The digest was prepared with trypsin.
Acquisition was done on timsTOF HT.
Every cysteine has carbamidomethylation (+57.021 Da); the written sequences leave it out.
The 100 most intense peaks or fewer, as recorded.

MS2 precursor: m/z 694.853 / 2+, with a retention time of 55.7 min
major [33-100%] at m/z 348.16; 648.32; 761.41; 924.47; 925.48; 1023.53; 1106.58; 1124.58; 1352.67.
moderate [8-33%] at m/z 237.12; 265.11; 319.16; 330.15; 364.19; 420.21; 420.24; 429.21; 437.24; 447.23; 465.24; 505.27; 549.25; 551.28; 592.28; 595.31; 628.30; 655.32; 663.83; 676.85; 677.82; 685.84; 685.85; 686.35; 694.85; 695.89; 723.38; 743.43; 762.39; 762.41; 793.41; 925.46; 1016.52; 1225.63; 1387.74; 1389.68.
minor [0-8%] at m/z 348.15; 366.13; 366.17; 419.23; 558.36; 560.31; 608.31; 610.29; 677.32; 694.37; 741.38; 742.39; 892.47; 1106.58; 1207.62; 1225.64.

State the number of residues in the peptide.
12 residues long.

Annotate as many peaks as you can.
mz,ion
319.16,y3
420.21,y4
549.25,y5
648.32,y6
761.41,y7
924.47,y8
1023.53,y9
1124.58,y10
1225.63,y11
366.17,b3
465.24,b4
628.30,b5
741.38,b6
1106.58,y10-H2O
1207.62,y11-H2O
348.16,b3-H2O
447.23,b4-H2O
610.29,b5-H2O
723.38,b6-H2O
237.12,a2
437.24,a4
685.85,parent-H2O++
694.85,parent++
364.19,internal-TVY
505.27,internal-YLVE
686.35,parent-H2O++ 13C
742.39,b6 13C
762.41,y7 13C
925.48,y8 13C

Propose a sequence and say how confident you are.
YTTVYLVETDGK (99%)